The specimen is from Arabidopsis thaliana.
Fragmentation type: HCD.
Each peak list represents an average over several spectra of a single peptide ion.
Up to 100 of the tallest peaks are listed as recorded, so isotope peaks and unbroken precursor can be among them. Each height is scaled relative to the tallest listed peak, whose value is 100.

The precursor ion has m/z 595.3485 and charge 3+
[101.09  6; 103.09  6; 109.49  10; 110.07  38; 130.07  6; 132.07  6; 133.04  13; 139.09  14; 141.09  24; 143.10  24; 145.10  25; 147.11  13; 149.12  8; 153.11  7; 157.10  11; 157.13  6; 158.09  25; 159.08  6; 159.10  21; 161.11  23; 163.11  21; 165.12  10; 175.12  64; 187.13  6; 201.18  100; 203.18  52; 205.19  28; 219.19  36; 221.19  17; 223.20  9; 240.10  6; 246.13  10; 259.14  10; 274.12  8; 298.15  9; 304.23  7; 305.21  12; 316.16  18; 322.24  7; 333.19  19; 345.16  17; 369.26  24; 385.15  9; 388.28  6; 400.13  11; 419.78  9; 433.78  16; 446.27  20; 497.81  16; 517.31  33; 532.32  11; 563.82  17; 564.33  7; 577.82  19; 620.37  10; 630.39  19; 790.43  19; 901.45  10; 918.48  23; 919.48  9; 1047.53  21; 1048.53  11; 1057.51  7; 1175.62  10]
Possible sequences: {"(itraq8)-K(itraq8)EQC(cam)LALGTR": "high"}
Explained intensity: 38%; Backbone bonds with an ion: 8 of 9; Order not fixed by the main ion series: G8-T9
Peak annotations:
175.12	y1
517.31	y5
158.09	y1-NH3
369.26	b1++
918.48	y8
1047.53	y9
446.27	y4
630.39	y6
577.82	b4++
790.43	y7
333.19	y3
316.16	y3-NH3
345.16	C(cam)LA internal
433.78	b2++
497.81	b3++
133.04	C(cam) immonium
305.21	whole tag
1048.53	y9 M+1
901.45	y8-NH3
259.14	y2-NH3
919.48	y8 M+1